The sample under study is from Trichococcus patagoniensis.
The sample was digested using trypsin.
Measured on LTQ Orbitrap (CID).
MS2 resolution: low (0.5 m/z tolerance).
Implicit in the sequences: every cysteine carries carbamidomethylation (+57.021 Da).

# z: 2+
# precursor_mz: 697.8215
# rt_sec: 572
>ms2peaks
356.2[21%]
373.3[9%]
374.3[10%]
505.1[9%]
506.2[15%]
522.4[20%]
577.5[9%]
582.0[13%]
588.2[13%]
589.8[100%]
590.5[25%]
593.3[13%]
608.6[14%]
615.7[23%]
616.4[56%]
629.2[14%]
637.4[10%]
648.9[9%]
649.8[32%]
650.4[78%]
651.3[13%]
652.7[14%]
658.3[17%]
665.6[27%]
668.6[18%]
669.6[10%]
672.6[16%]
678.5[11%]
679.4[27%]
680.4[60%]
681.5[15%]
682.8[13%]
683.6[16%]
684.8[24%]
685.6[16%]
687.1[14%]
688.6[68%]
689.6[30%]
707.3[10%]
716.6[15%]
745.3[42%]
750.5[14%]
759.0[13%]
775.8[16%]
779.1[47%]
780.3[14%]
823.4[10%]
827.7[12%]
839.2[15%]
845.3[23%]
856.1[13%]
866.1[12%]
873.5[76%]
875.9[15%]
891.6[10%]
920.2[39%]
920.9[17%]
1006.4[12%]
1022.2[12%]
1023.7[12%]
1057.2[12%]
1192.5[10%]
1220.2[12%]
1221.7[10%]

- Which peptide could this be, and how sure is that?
  1) SERNEEGAPSYR	0.99

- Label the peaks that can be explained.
  y10²⁺	589.8
y6	650.4
b8	873.5
prec-H2O²⁺	688.6
b5	616.4
y7	779.1
b6	745.3
b3-NH3	356.2
y4	522.4
y7 isotope	780.3
y6 isotope	651.3
y5	593.3
b3	373.3

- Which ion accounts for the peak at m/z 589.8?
  m/z 589.8: y10²⁺, the last 10 residues (RNEEGAPSYR), charge 2+.